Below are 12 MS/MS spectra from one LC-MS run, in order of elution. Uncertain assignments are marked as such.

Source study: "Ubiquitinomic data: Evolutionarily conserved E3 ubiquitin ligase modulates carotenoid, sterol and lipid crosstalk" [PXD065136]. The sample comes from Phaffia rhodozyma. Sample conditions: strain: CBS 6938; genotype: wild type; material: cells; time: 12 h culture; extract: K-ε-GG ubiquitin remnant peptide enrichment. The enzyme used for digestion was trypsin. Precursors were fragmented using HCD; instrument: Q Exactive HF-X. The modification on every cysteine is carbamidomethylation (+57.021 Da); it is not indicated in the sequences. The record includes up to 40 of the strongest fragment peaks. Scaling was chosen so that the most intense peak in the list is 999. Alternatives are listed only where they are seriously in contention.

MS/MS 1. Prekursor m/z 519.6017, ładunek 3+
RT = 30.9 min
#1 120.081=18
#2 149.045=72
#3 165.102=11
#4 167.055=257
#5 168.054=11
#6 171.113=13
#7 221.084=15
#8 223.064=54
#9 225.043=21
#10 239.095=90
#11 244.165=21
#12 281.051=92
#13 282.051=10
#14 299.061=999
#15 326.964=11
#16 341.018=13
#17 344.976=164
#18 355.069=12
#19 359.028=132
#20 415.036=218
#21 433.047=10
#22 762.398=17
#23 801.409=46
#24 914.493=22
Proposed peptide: IGSADAQLGEK[GG]EPK
Probability correct: 75%
Alternative assignments: IGSADAQLGEKEPK[GG], 15%
Precursor neutral mass: 1555.783 Da
What each peak is, taking the likeliest candidate: 801.409 (y6) | 914.493 (y7) | 244.165 (y2) | 171.113 (b2)

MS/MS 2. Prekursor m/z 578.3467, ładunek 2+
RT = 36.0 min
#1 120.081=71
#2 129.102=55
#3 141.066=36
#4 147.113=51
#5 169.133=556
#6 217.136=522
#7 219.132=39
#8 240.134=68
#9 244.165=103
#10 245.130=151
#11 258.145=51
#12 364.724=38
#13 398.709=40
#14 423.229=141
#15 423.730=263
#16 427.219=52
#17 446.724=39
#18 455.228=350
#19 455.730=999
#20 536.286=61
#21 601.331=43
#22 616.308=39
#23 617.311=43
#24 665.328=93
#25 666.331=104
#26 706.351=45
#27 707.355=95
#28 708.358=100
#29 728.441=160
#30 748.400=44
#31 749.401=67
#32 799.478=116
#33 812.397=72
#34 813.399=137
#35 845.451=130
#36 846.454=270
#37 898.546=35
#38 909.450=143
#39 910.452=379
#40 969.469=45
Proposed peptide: GSLVAPTK[GG]LR
Probability correct: 90%
Elemental formula: C50H90N16O15 | Theoretical neutral mass: 1154.6772 Da | Taxon: Phaffia rhodozyma | Precursor neutral mass: 1154.679 Da
What each peak is: 728.441 (y5) | 799.478 (y6) | 240.134 (b3-18) | 258.145 (b3) | 364.724 (y5^2) | 898.546 (y7)

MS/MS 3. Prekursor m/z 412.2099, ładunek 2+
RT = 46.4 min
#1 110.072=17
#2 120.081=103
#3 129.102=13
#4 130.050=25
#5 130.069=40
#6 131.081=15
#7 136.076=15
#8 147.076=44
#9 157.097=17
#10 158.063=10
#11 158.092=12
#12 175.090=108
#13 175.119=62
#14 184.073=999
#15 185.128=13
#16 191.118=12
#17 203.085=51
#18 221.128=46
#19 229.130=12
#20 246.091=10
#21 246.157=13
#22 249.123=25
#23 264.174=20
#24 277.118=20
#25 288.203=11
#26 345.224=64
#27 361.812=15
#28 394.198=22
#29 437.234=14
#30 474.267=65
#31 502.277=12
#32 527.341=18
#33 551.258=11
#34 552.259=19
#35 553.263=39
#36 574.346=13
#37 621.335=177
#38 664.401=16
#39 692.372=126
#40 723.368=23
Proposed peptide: MAFEVAR
Probability correct: 99%
Elemental formula: C36H58N10O10S | Theoretical neutral mass: 822.4058 Da | Taxon: Phaffia rhodozyma | Precursor neutral mass: 822.405 Da
What each peak is: 621.335 (y5) | 692.372 (y6) | 175.090 (a2) | 120.081 (imm. F) | 474.267 (y4) | 345.224 (y3) | 175.119 (y1) | 203.085 (b2) | 246.157 (y2) | 158.092 (y1-17) | 229.130 (y2-17)

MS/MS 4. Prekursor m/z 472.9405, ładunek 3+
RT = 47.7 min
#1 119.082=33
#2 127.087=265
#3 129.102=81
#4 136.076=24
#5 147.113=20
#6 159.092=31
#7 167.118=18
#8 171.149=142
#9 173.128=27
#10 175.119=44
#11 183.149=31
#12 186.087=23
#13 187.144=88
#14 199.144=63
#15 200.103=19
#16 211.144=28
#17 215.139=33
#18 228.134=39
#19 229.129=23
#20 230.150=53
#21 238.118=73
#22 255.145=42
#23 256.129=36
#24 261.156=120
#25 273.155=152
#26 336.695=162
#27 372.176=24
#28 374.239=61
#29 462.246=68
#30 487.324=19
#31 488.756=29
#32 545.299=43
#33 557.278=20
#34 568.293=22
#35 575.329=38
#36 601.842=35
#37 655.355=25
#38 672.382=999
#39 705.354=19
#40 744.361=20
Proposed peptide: TLILSALHHQQR
Probability correct: 90%
Elemental formula: C62H105N21O17 | Theoretical neutral mass: 1415.7997 Da | Taxon: Phaffia rhodozyma | Precursor neutral mass: 1415.800 Da
What each peak is: 187.144 (a2) | 175.119 (y1) | 545.299 (y9^2) | 601.842 (y10^2) | 215.139 (b2) | 488.756 (y8^2) | 568.293 (y4) | 705.354 (y5)

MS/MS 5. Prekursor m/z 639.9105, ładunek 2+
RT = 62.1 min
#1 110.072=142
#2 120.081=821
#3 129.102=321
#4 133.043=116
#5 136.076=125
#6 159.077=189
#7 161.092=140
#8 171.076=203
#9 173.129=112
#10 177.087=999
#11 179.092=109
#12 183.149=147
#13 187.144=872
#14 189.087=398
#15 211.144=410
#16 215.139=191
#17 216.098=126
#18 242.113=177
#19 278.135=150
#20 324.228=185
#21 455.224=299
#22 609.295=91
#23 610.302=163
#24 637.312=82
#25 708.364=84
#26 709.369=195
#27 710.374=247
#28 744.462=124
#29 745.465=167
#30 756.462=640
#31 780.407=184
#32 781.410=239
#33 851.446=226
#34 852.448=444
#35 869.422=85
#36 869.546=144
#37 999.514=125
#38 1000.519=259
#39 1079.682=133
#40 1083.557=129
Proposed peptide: KAPIIPISAQLK
Probability correct: 90%
Elemental formula: C60H107N15O15 | Theoretical neutral mass: 1277.8071 Da | Taxon: Phaffia rhodozyma | Precursor neutral mass: 1277.806 Da
What each peak is: 756.462 (y7) | 129.102 (y1-18) | 869.546 (y8) | 1079.682 (y10)

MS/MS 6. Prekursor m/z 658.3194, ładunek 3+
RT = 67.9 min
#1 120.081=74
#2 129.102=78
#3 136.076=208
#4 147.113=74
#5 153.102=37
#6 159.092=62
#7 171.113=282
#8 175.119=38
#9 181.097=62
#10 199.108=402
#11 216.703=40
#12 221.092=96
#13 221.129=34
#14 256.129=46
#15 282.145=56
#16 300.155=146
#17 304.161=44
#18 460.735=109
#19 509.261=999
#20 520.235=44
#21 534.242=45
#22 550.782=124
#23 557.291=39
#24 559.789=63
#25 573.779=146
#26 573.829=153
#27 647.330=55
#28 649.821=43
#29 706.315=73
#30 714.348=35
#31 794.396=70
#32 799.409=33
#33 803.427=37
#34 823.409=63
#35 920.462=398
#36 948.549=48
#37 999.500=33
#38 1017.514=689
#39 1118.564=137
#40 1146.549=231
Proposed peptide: YGVGSTYVPTK[GG]WSEER
Probability correct: 90%
Elemental formula: C88H129N23O29 | Theoretical neutral mass: 1971.9327 Da | Taxon: Phaffia rhodozyma | Precursor neutral mass: 1971.936 Da
What each peak is: 1146.549 (y8) | 136.076 (imm. Y) | 573.779 (y8^2) | 221.092 (b2) | 706.315 (y5) | 159.092 (imm. W) | 304.161 (y2) | 520.235 (y4) | 175.119 (y1)
Apparently also in the isolation window: TPTPPGQWTGFK, charge 2, m/z 658.84; its peaks: 147.113 (y1) | 199.108 (b2) | 300.155 (b3) | 823.409 (y7) | 920.462 (y8) | 1017.514 (y9) | 1118.564 (y10)

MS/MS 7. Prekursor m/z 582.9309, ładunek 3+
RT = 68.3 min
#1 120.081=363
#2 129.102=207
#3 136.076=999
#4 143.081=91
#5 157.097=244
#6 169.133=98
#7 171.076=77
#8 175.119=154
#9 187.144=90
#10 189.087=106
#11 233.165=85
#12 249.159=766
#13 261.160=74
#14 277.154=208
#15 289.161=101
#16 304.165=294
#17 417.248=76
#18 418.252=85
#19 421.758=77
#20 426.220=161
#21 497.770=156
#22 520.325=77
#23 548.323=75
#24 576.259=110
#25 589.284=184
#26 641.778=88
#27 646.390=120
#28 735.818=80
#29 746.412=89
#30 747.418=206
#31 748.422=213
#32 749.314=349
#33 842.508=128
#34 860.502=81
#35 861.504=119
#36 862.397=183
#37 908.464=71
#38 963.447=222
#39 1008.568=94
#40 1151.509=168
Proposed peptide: YLTSMGMTICYHNR
Probability correct: 99%
Elemental formula: C74H115N21O22S3 | Theoretical neutral mass: 1745.7688 Da | Taxon: Phaffia rhodozyma | Precursor neutral mass: 1745.771 Da
What each peak is: 136.076 (imm. Y) | 249.159 (a2) | 749.314 (y5) | 963.447 (y7) | 277.154 (b2) | 589.284 (y4) | 862.397 (y6) | 1151.509 (y9) | 426.220 (y3) | 175.119 (y1) | 576.259 (y9^2) | 189.087 (int. TS) | 289.161 (y2) | 641.778 (y10^2) | 735.818 (y12^2) | 171.076 (int. TS-18)

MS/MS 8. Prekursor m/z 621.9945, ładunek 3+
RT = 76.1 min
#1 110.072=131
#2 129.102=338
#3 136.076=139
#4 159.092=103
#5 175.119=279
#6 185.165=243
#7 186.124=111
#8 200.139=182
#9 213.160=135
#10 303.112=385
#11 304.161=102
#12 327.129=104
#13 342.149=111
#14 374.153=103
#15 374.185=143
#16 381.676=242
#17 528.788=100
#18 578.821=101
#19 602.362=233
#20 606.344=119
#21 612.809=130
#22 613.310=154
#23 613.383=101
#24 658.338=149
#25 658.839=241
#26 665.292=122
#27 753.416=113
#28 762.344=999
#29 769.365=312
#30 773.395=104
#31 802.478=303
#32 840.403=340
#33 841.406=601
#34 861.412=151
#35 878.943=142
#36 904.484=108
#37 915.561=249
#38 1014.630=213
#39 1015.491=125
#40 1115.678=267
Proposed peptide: LAK[GG]GFVSSVVPTMEER
Probability correct: 90%
Elemental formula: C81H134N22O26S | Theoretical neutral mass: 1862.9560 Da | Taxon: Phaffia rhodozyma | Precursor neutral mass: 1862.962 Da
What each peak is: 762.344 (y6) | 175.119 (y1) | 381.676 (y6^2) | 861.412 (y7) | 665.292 (y5) | 904.484 (b8) | 304.161 (y2)
Apparently also in the isolation window: KTVLSLGLISGR, charge 2, m/z 622.39; its peaks: 602.362 (y6) | 802.478 (y8) | 915.561 (y9) | 1014.630 (y10) | 1115.678 (y11)

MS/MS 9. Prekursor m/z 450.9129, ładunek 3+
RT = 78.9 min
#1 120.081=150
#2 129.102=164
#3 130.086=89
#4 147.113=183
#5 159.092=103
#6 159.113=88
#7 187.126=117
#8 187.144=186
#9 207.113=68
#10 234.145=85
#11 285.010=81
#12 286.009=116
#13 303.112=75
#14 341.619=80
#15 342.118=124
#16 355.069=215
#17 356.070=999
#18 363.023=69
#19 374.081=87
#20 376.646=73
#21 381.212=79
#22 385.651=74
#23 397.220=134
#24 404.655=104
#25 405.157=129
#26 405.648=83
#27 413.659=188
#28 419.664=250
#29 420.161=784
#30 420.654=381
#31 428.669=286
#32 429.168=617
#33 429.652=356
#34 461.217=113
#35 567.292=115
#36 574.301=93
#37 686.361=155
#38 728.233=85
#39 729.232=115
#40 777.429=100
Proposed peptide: KQGM[Oxidation]LPLWFSK
Probability correct: 99%
Elemental formula: C64H99N15O15S | Theoretical neutral mass: 1349.7166 Da | Taxon: Phaffia rhodozyma | Precursor neutral mass: 1349.717 Da
What each peak is: 147.113 (y1) | 129.102 (y1-18) | 120.081 (b2-18^2) | 397.220 (b4-64) | 567.292 (y4) | 461.217 (b4) | 159.092 (imm. W) | 777.429 (y6) | 574.301 (b5) | 130.086 (y1-17) | 234.145 (y2) | 381.212 (y3)

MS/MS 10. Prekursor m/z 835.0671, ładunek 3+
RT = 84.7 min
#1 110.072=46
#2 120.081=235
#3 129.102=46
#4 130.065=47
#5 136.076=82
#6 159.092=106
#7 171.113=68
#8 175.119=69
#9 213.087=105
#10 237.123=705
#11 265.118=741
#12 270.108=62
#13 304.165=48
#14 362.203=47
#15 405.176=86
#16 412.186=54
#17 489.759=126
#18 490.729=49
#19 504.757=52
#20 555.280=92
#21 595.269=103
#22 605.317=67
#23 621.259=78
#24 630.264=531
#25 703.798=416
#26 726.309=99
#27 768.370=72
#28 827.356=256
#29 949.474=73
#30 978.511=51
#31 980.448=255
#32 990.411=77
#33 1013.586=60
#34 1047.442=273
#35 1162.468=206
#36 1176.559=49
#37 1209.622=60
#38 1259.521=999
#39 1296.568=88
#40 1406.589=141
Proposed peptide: TPGGGRPGLGQMVWEPDAGFMSQK
Probability correct: 60%
Alternative assignments: other, 40%
Precursor neutral mass: 2502.179 Da
What each peak is: 980.448 (y9) | 120.081 (imm. F) | 489.759 (b11^2) | 159.092 (imm. W) | 555.280 (b12^2) | 768.370 (y7) | 171.113 (a2) | 605.317 (b7-18) | 978.511 (b11) | 490.729 (y9^2) | 362.203 (y3) | 129.102 (y1-18)
Apparently also in the isolation window: TYFPDGYTMSMAMR, charge 2, m/z 835.86; its peaks: 175.119 (y1) | 265.118 (b2) | 412.186 (b3) | 595.269 (y5) | 726.309 (y6) | 827.356 (y7) | 1047.442 (y9) | 1162.468 (y10) | 1259.521 (y11) | 1406.589 (y12)

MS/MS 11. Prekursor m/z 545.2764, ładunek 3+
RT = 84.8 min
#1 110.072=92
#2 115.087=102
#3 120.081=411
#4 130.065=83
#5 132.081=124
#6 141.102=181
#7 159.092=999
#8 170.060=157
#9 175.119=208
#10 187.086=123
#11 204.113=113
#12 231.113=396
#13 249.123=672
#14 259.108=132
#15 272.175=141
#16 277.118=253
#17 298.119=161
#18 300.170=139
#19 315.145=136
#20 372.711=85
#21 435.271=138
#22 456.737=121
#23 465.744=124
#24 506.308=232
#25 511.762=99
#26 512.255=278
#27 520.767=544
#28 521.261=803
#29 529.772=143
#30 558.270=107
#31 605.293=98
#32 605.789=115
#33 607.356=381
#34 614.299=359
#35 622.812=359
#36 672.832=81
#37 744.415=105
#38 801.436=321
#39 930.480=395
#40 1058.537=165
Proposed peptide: EFLWQEGHTAFLR
Probability correct: 99%
Elemental formula: C77H108N20O20 | Theoretical neutral mass: 1632.8049 Da | Taxon: Phaffia rhodozyma | Precursor neutral mass: 1632.807 Da
What each peak is: 159.092 (imm. W) | 521.261 (y9-17^2) | 249.123 (a2) | 520.767 (y9-18^2) | 120.081 (imm. F) | 930.480 (y8) | 607.356 (y5) | 622.812 (y10^2) | 614.299 (y10-17^2) | 801.436 (y7) | 277.118 (b2) | 506.308 (y4) | 175.119 (y1) | 1058.537 (y9) | 529.772 (y9^2) | 272.175 (int. LW-28) | 300.170 (int. LW) | 435.271 (y3) | 315.145 (int. WQ) | 259.108 (b2-18) | 465.744 (y8^2) | 456.737 (y8-18^2) | 558.270 (b4-18) | 744.415 (y6) | 110.072 (imm. H) | 372.711 (y6^2)

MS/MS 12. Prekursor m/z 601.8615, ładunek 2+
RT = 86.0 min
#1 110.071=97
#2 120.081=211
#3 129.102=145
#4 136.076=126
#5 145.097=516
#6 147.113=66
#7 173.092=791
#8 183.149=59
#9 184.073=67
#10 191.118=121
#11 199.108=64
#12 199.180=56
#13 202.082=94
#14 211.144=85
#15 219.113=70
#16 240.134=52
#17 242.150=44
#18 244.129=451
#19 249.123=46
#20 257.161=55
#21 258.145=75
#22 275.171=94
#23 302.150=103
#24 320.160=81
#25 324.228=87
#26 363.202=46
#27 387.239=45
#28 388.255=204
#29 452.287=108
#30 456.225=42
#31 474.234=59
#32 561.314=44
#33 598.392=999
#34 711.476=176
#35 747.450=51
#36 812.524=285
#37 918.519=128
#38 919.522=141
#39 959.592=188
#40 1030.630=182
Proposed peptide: TAAFTIPILQK
Probability correct: 99%
Elemental formula: C57H95N13O15 | Theoretical neutral mass: 1201.7071 Da | Taxon: Phaffia rhodozyma | Precursor neutral mass: 1201.708 Da
What each peak is: 598.392 (y5) | 173.092 (b2) | 145.097 (a2) | 244.129 (b3) | 812.524 (y7) | 120.081 (imm. F) | 388.255 (y3) | 959.592 (y8) | 1030.630 (y9) | 711.476 (y6) | 129.102 (y1-18) | 191.118 (int. AF-28) | 452.287 (int. PILQ) | 302.150 (int. AFT-18) | 275.171 (y2) | 324.228 (int. IPI) | 211.144 (int. IP) | 320.160 (int. AFT) | 258.145 (y2-17) | 219.113 (int. AF) | 147.113 (y1) | 183.149 (int. IP-28) | 474.234 (b5-18) | 257.161 (y2-18) | 249.123 (int. FT) | 242.150 (int. LQ)